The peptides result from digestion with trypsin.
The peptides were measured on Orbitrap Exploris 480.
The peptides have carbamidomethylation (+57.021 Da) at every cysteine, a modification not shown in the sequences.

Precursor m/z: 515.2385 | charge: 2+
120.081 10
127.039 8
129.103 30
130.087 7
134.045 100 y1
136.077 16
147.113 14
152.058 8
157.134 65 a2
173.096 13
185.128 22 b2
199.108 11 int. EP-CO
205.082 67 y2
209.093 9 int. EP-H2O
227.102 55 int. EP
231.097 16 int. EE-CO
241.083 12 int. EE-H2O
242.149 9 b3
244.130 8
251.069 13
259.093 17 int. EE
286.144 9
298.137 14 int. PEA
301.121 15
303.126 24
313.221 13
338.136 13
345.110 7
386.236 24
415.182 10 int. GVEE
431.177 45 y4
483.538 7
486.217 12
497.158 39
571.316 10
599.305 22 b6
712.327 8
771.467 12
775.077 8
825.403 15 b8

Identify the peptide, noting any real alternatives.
{"AIGVEEPEAD": "99%"}

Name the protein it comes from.
Catalase B (catB, Q877A8, Aspergillus oryzae), residues 534 to 543.